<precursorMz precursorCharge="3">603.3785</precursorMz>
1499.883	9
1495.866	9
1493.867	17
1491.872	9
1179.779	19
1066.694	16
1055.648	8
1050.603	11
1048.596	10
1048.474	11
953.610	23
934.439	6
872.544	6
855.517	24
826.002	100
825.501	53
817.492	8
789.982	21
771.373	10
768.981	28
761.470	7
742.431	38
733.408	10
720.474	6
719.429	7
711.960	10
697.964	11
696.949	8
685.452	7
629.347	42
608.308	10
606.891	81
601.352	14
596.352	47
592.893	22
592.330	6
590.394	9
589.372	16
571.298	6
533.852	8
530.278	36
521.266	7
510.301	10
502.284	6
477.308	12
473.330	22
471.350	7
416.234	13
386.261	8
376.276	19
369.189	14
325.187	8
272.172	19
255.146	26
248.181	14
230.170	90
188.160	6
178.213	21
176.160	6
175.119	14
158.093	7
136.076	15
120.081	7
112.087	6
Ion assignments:
* 230.17 = whole tag
* 606.89 = b7(2+)
* 596.35 = y5
* 629.35 = b4
* 742.43 = b5
* 530.28 = b3
* 768.98 = b10(2+)
* 255.15 = y2-17
* 855.52 = b6
* 953.61 = y6
* 1179.78 = y8
* 272.17 = y2
* 1066.69 = y7
* 175.12 = y1
* 369.19 = y3-17
* 601.35 = a4
* 416.23 = b2
* 477.31 = y6(2+)
* 711.96 = b9(2+)
* 590.39 = y8(2+)
* 533.85 = y7(2+)
* 325.19 = internal-PIN
* 696.95 = y10(2+)
* 761.47 = y11(2+)
* 471.35 = internal-IK[TMT6plex]
* 158.09 = y1-17
* 112.09 = immonium R-17
* 502.28 = a3
Best candidate: [TMT6plex]-GENVLIK[TMT6plex]PINPR (prob. 0.99)
Modifications: a TMT 6/10/11-plex tag on the N-terminus and a TMT 6/10/11-plex tag on K7 | Elemental formula: C76[13C]8H144N20[15N]2O21 | Theoretical neutral mass: 1807.1085 Da | Precursor mass error: +2.8 ppm | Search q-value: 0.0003

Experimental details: organism=Felis catus. The digest was prepared with trypsin. Source instrument: Orbitrap Fusion Lumos.